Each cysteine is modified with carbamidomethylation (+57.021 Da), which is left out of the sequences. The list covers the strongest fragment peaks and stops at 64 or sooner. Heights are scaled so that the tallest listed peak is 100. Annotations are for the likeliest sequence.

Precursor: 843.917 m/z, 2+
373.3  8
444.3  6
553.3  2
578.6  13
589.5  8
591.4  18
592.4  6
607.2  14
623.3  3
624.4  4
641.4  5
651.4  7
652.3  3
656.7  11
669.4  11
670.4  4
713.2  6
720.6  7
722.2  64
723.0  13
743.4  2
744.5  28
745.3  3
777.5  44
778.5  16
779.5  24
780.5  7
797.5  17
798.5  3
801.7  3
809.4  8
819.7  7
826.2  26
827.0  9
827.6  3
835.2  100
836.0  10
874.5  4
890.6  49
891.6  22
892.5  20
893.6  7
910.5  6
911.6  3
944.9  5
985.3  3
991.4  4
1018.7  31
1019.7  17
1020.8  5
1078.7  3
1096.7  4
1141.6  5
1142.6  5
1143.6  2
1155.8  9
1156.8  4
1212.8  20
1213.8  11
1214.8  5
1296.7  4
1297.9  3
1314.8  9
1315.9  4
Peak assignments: 373.3 is y3, 444.3 is y4, 578.6 is y10(2+), 591.4 is y5, 592.4 is y5 iso1, 607.2 is y11(2+), 641.4 is a6, 651.4 is b6-H2O, 656.7 is y12(2+), 669.4 is b6, 670.4 is b6 iso1, 720.6 is y6, 722.2 is y13(2+), 777.5 is y7, 778.5 is y7 iso1, 779.5 is y14(2+) or b7-H2O, 797.5 is b7, 798.5 is b7 iso1, 835.2 is parent-H2O(2+), 890.6 is y8, 891.6 is y8 iso1, 910.5 is b8, 911.6 is b8 iso1, 1018.7 is y9, 1019.7 is y9 iso1, 1078.7 is b10-H2O, 1096.7 is b10, 1155.8 is y10, 1156.8 is y10 iso1, 1212.8 is y11, 1213.8 is y11 iso1, 1296.7 is b12-H2O, 1297.9 is b12-H2O iso1, 1314.8 is b12, 1315.9 is b12 iso1
First choice: EDMVGHKLGEFAPTR (0.99)
Modifications: none
Chemical formula: C73H115N21O23S
Monoisotopic mass: 1685.8195 Da
Share of listed intensity explained: 73%
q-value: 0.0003
Species: Bacillus subtilis
Observed mass: 1685.819 Da
Residues whose order the peaks leave open: E1-D2, P13-R15

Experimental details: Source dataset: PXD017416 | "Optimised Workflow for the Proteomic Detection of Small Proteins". Species of origin: Bacillus subtilis subsp. subtilis str. 168. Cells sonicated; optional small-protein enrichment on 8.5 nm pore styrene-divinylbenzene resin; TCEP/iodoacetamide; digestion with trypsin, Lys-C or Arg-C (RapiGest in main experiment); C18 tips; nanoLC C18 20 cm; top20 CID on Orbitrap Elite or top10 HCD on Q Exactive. For digestion, trypsin was used. Frag. method: CID. Fragments were measured at unit resolution, so match them within 0.5 m/z.